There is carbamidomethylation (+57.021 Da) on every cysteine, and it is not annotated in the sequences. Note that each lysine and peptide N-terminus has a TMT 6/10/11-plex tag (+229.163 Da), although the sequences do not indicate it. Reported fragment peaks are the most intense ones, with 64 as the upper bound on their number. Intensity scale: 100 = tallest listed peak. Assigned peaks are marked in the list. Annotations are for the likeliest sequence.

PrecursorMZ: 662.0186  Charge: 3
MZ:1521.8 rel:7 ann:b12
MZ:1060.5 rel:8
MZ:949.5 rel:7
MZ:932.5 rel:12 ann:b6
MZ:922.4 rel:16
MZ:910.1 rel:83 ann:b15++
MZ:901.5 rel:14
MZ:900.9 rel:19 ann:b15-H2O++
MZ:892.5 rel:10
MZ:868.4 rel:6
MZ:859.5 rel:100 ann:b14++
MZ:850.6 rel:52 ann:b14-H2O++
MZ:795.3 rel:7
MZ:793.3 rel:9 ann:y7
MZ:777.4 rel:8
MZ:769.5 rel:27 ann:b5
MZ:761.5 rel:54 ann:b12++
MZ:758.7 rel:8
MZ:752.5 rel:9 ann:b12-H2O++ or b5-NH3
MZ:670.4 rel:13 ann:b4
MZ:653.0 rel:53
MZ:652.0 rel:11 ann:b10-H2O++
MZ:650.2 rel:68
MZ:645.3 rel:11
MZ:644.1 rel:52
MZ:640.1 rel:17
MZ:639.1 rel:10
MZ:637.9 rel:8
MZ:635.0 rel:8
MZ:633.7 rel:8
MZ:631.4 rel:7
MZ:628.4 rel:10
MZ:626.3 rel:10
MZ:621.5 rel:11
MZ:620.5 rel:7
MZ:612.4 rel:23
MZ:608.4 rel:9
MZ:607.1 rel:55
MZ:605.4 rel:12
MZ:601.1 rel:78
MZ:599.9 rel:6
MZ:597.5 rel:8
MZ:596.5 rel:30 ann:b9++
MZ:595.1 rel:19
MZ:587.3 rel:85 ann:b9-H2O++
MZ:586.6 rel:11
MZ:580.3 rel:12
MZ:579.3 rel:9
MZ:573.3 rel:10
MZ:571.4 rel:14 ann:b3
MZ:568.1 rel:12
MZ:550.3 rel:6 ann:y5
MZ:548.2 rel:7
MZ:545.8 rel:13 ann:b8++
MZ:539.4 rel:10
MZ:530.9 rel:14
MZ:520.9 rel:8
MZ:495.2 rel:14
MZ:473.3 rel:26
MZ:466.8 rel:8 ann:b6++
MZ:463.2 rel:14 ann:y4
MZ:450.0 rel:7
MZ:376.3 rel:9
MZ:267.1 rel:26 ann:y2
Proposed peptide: ELVVVYGTTENSPVTF (0.90)
Molecular formula: C88[13C]4H143N18[15N]O29
Calculated mass: 1983.0404 Da
Order not fixed by the main ion series: E1-V3, G7-T8, E10-N11, P13-V14

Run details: This one is from Rattus norvegicus. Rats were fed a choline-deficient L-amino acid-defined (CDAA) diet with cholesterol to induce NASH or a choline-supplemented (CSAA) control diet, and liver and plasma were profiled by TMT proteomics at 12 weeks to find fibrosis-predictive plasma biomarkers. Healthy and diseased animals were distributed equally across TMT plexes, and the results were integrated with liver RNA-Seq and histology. Experimental condition: strain: Han Wistar (RjHan:WI); time: 12 weeks on diet; diet: CDAA and CSAA animals mixed in one TMT plex. Enzyme used for proteolysis: trypsin. Fragmentation: CID; instrument: Orbitrap Fusion Lumos. Expect fragment mass errors of up to 0.5 m/z.